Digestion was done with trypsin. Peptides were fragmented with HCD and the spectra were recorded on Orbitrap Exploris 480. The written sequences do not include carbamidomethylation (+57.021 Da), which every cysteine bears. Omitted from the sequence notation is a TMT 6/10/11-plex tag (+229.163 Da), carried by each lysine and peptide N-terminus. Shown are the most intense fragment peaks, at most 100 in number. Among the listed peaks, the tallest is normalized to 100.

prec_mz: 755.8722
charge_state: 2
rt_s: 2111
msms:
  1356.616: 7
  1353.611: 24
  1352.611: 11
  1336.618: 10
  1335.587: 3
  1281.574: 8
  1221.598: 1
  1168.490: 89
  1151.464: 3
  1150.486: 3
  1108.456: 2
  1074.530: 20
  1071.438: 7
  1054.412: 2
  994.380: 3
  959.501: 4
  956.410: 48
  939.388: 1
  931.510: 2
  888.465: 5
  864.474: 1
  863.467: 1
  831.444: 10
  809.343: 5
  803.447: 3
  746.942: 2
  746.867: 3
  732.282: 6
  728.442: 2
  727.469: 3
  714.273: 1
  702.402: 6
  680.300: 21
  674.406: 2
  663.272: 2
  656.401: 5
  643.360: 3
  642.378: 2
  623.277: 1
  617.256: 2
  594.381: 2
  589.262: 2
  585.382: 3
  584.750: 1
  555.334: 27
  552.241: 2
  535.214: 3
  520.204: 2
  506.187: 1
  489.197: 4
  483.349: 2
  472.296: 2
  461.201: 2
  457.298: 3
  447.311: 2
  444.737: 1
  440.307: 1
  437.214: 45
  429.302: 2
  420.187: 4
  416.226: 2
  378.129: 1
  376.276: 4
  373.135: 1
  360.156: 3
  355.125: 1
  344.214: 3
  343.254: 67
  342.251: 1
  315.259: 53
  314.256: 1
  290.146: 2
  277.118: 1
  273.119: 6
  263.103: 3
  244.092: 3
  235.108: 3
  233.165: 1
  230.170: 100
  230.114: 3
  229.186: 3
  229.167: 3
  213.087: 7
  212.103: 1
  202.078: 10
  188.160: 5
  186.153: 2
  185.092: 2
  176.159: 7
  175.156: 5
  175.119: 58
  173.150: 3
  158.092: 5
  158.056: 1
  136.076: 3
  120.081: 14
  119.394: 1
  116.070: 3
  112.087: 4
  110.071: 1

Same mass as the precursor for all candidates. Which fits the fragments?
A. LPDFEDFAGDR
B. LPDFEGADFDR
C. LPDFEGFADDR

LPDFEGADFDR, labeled B.

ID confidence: 99%
Matched peaks: 112.087 R-17 immonium | 120.081 F immonium | 158.092 y1-17 | 175.119 y1 | 185.092 internal PD-28 | 213.087 internal PD | 230.170 cleaved tag | 235.108 internal DF-28 | 244.092 internal GAD | 263.103 internal DF | 273.119 y2-17 | 277.118 internal FE | 290.146 y2 | 315.259 a1 | 343.254 b1 | 360.156 internal PDF | 373.135 internal EGAD | 378.129 internal DFD | 420.187 y3-17 | 437.214 y3 | 440.307 b2 | 489.197 internal PDFE | 535.214 y4-17 | 552.241 y4 | 555.334 b3 | 584.750 y10(2+) | 617.256 internal PDFEGA | 623.277 y5 | 663.272 y6-17 | 674.406 a4 | 680.300 y6 | 702.402 b4 | 746.867 p-18(2+) | 803.447 a5 | 809.343 y7 | 831.444 b5 | 888.465 b6 | 931.510 a7 | 939.388 y8-17 | 956.410 y8 | 959.501 b7 | 1054.412 y9-17 | 1071.438 y9 | 1074.530 b8 | 1150.486 y10-18 | 1151.464 y10-17 | 1168.490 y10 | 1221.598 b9 | 1336.618 b10